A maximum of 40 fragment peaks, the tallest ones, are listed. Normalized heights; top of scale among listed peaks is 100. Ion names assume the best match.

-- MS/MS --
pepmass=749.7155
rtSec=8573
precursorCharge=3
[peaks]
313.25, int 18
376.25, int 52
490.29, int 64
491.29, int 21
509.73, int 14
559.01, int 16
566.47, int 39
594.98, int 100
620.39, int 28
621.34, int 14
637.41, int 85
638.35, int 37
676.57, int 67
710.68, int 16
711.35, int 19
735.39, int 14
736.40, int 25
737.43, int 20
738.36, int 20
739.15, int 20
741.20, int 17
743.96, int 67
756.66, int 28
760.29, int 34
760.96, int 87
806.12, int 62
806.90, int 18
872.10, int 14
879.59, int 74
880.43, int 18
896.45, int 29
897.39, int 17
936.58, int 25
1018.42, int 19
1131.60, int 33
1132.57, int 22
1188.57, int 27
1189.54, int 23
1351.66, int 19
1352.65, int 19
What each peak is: {"y1 +K(tmt)": 376.25, "y2 +N": 490.29, "y3 +F": 637.41, "y4 +V": 736.40, "y5 +C(cam)": 896.45, "y7++ +GY": 559.01, "b7": 1018.42, "b7++": 509.73, "b8 +L": 1131.60, "b8++": 566.47, "b9 +G": 1188.57, "b9++": 594.98, "b10 +Y": 1351.66, "b10++": 676.57, "b11++ +C(cam)": 756.66, "b12++ +V": 806.12, "b13++ +F": 879.59, "b14++ +N": 936.58, "y3-NH3": 620.39, "precursor-H2O+++": 743.96, "y2 isotope": 491.29, "y3-NH3 isotope": 621.34, "y3 isotope": 638.35, "y5 isotope": 897.39, "b8 isotope": 1132.57, "b9 isotope": 1189.54, "b10 isotope": 1352.65}
Best hit: (tmt)-TDSQLEDLGYC(cam)VFNK(tmt) 99%
Chemical formula: C93[13C]8H157N21[15N]2O32S
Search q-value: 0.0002
Precursor neutral mass: 2246.125 Da
Stretches of unproven order: T1-D7

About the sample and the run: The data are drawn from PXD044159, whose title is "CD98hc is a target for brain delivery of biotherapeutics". The sample material stems from Homo sapiens. Protein cleavage by trypsin. The mass spectrometer used was Orbitrap Fusion, with CID as the fragmentation method. Fragment masses are of low resolution, good to about 0.5 m/z.